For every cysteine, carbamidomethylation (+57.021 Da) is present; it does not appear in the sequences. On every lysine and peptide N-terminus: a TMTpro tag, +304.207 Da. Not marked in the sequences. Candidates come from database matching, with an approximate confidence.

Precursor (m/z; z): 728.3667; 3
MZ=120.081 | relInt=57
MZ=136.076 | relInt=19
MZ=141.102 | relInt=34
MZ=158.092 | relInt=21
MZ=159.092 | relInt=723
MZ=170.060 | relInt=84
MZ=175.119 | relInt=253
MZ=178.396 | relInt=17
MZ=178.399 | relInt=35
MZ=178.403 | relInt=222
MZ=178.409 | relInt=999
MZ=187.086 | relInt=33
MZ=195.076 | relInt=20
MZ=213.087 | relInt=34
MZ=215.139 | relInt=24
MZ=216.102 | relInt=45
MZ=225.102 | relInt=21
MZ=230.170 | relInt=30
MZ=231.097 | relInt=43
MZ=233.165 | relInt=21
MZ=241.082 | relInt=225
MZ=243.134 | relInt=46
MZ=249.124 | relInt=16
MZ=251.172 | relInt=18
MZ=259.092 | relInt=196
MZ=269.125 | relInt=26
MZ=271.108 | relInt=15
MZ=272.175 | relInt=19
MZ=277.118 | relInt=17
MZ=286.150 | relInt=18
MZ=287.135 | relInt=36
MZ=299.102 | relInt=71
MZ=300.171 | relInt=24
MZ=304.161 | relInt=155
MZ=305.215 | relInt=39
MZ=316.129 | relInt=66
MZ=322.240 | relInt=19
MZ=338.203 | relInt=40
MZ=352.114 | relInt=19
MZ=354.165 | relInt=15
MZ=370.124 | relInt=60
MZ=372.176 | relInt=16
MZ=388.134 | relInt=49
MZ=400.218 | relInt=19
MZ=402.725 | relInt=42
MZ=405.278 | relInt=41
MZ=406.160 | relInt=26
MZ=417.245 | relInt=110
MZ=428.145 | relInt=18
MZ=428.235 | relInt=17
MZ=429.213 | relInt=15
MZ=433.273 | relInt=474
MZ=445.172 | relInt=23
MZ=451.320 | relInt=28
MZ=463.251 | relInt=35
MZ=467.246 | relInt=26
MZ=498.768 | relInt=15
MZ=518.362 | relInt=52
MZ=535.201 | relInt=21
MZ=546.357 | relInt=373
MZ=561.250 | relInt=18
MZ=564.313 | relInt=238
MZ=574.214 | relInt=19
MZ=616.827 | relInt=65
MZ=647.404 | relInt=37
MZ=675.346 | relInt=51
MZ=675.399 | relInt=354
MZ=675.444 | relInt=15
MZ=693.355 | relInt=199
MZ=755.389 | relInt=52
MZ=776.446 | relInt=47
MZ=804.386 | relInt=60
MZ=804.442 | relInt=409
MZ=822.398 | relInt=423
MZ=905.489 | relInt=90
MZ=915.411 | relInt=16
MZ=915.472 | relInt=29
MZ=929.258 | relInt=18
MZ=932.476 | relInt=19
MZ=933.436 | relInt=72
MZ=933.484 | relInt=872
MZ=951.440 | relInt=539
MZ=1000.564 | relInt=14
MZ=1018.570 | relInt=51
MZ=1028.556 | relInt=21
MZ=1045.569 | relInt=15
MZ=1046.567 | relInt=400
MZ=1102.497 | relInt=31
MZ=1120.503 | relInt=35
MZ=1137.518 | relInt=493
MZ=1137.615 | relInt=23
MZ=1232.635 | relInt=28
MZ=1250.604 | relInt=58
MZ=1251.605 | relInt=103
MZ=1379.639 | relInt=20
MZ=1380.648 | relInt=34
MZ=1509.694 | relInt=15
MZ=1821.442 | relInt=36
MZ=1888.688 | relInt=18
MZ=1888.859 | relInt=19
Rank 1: QIEEELWEEEFIER (near certain, 99%)
Mods: only the fixed ones; Monoisotopic mass: 2182.0755 Da; Precursor mass error: +1.3 ppm; Explained intensity: 76%; Cleavages seen: 13 of 13; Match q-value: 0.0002; Residues whose order the peaks leave open: none
Ion assignments:
y1: 175.119
y2: 304.161
y3: 417.245
y4: 564.313
y5: 693.355
y6: 822.398
y7: 951.440
y8: 1137.518
y9: 1250.604
y10: 1379.639
b1: 433.273
b2: 546.357
b3: 675.399
b4: 804.442
b5: 933.484
b6: 1046.567
b7: 1232.635
y1-NH3: 158.092
y2-H2O: 286.150
y2-NH3: 287.135
y3-NH3: 400.218
y5-H2O: 675.346
y6-H2O: 804.386
y7-H2O: 933.436
y8-NH3: 1120.503
b5-H2O: 915.472
b6-H2O: 1028.556
a1: 405.278
a2: 518.362
a3: 647.404
a4: 776.446
a5: 905.489
a6: 1018.570
internal IE-CO: 215.139
internal EE-CO: 231.097
internal EE-H2O: 241.082
internal IE: 243.134
internal EF-CO: 249.124
internal EE: 259.092
internal LW-CO: 272.175
internal EF: 277.118
internal LW: 300.171
internal WE: 316.129
internal IEE-H2O: 354.165
internal EEE-H2O: 370.124
internal IEE: 372.176
internal EEE: 388.134
internal EEF: 406.160
internal ELW: 429.213
internal WEE: 445.172
internal EEEF: 535.201
internal WEEE: 574.214
Imm-F: 120.081
Imm-W: 159.092
intact tag: 305.215
y10 isotope: 1380.648

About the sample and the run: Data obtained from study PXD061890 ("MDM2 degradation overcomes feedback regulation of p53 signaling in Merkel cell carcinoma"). The sample material stems from Homo sapiens. The study tests whether degrading MDM2 (KTX-049, KT-253) activates p53 more potently than inhibiting it (DS-3032) in Merkel cell carcinoma. In this dataset, virus-positive MCC cell lines MKL-1 and WaGa were treated in triplicate with DMSO, KTX-049 or DS-3032 for 1 or 24 h. Their proteomes were profiled by TMT multiplexing, with each run being one fraction of a cell-line plex. The proteins were cleaved with trypsin. Spectra were acquired by HCD fragmentation; the instrument was Orbitrap Fusion Lumos.